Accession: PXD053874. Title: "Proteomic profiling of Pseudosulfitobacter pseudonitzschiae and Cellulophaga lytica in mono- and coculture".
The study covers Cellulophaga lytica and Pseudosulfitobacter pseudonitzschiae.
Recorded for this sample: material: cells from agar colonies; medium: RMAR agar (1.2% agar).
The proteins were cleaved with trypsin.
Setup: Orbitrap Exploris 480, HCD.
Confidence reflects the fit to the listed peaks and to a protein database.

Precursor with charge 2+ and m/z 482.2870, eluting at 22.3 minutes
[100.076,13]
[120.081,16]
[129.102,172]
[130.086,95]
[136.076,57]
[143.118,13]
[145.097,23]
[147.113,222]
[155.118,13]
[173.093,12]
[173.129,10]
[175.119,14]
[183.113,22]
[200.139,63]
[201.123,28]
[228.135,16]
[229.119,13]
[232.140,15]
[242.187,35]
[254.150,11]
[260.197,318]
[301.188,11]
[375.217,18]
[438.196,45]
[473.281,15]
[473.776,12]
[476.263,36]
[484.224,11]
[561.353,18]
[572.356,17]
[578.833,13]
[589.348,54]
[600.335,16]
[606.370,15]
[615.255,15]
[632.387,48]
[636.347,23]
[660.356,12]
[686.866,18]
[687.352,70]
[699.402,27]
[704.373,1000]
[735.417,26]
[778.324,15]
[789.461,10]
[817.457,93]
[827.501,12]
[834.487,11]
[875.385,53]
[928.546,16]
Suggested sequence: RFATLDIK [near certain]
Mods: none
Explained intensity: 78%
Backbone bonds with an ion: 5 of 7
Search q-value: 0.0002
Protein: OsmC family protein (Celly_1192, F0RG54)
Position in protein: 129-136
Protein's organism: Cellulophaga lytica
Measured neutral mass: 962.559 Da
Order taken from the database: R1-A3
Marked peaks:
704.37: b6
260.20: y2
147.11: y1
129.10: y1-H2O
130.09: y1-NH3
817.46: b7
687.35: b6-NH3
589.35: b5
476.26: b4
242.19: y2-H2O
201.12: LD-CO internal
145.10: AT-CO internal
561.35: a5
375.22: b3
120.08: F immonium
473.28: precursor-H2O++
229.12: LD internal
173.09: AT internal
473.78: precursor-NH3++
789.46: a7